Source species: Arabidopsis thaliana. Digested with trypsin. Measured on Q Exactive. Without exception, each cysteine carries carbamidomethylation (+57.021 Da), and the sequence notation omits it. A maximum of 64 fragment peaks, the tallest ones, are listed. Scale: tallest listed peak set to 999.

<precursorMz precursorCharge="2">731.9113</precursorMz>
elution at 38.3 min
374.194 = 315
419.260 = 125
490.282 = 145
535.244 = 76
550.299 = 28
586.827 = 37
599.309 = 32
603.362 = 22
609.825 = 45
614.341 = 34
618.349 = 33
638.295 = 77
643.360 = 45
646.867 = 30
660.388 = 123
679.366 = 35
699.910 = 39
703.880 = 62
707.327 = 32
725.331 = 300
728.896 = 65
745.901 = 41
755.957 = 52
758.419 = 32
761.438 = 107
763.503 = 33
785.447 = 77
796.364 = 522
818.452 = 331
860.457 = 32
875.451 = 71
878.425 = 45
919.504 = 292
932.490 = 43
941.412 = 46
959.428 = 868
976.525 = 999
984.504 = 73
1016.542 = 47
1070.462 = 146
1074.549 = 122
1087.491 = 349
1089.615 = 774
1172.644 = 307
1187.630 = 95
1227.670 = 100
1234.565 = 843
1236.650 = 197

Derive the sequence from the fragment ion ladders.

Precursor record: m/z 731.9113 | charge 2+ | neutral mass 1461.808 Da.

y ions, from the C-terminus, starting at water plus a proton (19.018):
y? 490.282: +471.264 = a gap of unknown composition
y? 603.362: +113.080 = L/I
y? 660.388: +57.026 = G
y? 761.438: +101.050 = T
y? 818.452: +57.014 = G
y? 919.504: +101.052 = T
y? 976.525: +57.021 = G
y? 1089.615: +113.090 = L/I
y? 1236.650: +147.035 = M(+15.99)
Final y -> MH+: 226.17 = possibly L/I + L/I

Reading, N- to C-terminus: {226.17}M[+15.9949]LGTGTGL{471.264} (unresolved stretches are given as masses). L = Leu or Ile.

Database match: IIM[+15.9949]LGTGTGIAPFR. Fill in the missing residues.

- II: calculated 226.168, observed 226.17
- APFR: calculated 471.259, observed 471.264
Whole peptide: calculated 1461.801 Da, measured 1461.808.

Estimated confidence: 0.99
Annotation: 976.53 (y10); 1089.62 (y11); 818.45 (y8); 1172.64 (y12-CH4SO); 919.50 (y9); 1236.65 (y12); 490.28 (y4); 660.39 (y6); 761.44 (y7); 643.36 (y6-NH3); 609.83 (y12-H2O²⁺); 699.91 (precursor-CH4SO²⁺); 860.46 (b9); 603.36 (y5)